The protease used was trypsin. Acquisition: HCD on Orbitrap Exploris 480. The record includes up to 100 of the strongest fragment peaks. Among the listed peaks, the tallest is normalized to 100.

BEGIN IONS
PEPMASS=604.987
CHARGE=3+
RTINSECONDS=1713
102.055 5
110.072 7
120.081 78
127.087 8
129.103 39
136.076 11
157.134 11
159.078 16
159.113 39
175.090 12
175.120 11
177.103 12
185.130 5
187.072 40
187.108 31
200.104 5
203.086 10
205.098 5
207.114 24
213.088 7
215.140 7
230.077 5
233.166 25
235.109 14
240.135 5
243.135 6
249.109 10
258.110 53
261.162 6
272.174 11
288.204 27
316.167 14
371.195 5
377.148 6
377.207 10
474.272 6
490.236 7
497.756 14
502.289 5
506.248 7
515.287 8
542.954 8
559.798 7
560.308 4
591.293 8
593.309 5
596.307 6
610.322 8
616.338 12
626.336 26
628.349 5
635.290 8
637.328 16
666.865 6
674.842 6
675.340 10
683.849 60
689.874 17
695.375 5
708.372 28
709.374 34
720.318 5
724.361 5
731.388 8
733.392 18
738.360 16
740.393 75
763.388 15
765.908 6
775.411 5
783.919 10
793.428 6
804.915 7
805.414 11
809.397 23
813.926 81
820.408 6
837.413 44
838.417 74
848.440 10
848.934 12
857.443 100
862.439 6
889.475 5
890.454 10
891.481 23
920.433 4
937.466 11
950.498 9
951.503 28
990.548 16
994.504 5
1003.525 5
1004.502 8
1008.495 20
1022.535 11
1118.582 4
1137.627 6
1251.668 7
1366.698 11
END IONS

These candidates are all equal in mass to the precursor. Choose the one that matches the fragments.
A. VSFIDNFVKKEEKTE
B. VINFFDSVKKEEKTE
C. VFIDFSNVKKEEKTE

(A)

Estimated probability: 0.99
Labelled peaks:
102.055	immonium E
120.081	immonium F
159.113	a2
187.108	b2
207.114	SF-28 internal
230.077	DN internal
233.166	FI-28 internal
235.109	SF internal
249.109	y2
261.162	FI internal
316.167	b3-18
377.148	DNF internal
377.207	y3
490.236	FIDN internal
506.248	y4
515.287	KKEE internal
542.954	y13^3
560.308	y9-18^2
626.336	y10^2
635.290	y5
674.842	y11-18^2
675.340	y11-17^2
683.849	y11^2
731.388	y12-18^2
740.393	y12^2
763.388	y6
804.915	y13-18^2
805.414	y13-17^2
813.926	y13^2
848.440	y14-18^2
848.934	y14-17^2
857.443	y14^2
891.481	y7
990.548	y8
1137.627	y9
1251.668	y10
1366.698	y11
Likely interfering peptide: DAAIEAYADLR [z=2] - y1 175.120, b2 187.072, b3 258.110, y2 288.204, b4 371.195, y4 474.272, y6 708.372, y7 837.413, y8 950.498